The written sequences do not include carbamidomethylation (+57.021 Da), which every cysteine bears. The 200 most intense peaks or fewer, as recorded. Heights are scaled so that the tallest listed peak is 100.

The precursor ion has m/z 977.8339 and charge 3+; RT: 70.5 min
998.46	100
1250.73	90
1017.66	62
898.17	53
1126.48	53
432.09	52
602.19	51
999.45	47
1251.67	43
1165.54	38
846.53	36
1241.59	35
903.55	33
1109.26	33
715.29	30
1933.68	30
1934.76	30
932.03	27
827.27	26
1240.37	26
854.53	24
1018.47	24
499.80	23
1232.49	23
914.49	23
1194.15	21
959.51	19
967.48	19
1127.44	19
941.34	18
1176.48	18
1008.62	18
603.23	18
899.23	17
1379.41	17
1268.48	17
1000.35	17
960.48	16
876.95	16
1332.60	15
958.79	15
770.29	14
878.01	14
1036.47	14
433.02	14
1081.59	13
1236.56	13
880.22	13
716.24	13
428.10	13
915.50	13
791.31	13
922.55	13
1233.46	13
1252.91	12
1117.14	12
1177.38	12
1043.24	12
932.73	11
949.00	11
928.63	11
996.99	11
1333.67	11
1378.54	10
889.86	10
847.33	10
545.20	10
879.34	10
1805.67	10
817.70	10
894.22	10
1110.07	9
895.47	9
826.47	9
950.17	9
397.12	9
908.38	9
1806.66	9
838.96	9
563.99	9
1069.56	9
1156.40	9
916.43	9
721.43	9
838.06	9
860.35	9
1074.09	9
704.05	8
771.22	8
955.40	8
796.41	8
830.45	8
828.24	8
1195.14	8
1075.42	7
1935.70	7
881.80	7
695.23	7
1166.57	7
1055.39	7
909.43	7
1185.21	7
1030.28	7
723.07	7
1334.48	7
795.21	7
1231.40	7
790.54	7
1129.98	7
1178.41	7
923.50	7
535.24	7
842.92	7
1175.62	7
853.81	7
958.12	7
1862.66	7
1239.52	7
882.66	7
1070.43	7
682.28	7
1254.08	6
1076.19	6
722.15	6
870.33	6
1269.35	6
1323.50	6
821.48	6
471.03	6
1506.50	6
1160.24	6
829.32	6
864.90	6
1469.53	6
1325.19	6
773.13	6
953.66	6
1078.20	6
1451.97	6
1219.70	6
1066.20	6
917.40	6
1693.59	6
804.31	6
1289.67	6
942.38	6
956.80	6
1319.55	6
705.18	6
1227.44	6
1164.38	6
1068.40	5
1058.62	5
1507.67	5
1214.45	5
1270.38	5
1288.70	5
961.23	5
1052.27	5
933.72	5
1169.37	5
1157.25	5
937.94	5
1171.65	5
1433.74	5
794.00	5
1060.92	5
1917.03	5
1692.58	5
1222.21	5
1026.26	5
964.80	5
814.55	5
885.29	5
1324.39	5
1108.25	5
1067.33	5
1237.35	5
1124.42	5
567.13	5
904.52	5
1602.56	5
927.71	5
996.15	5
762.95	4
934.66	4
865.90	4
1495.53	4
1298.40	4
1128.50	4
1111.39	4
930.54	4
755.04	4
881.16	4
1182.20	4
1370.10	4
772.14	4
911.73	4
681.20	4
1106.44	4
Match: GPSGEP(ox)GTAGAP(ox)GTAGPQGLLGAP(ox)GILGLP(ox)GSR - low, 40%
Fragment assignments: y4 432.09, y5 545.20, y6 602.19, y7 715.29, y10 998.46, y10++ 499.80, y11 1069.56, y12 1126.48, y13 1239.52, y17++ 817.70, y18++ 846.53, y20++ 932.73, y22++ 1017.66, y24++ 1081.59, y25++ 1117.14, b5 428.10, b9 770.29, b10 827.27, b11 898.17, b13 1068.40, b14 1169.37, b15 1240.37, b20 1692.58, b21 1805.67, b21++ 903.55, b22++ 932.03, b23 1933.68, b23++ 967.48, b26++ 1109.26, b27++ 1165.54, b28++ 1194.15, b29++ 1250.73, b32++ 1379.41, y22-H2O++ 1008.62, b8-H2O 681.20, b11-H2O 880.22, b29-H2O++ 1241.59, y4 isotope 433.02, y6 isotope 603.23, y7 isotope 716.24, b9 isotope 771.22, b10 isotope 828.24, b11-H2O isotope 881.16, b11 isotope 899.23, y10 isotope 999.45, y11 isotope 1070.43, y12 isotope 1127.44, b20 isotope 1693.59, b21 isotope 1806.66, b23 isotope 1934.76

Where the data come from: The enzyme used for digestion was trypsin. Fragmentation method: CID. Fragment m/z values are accurate only to about 0.5.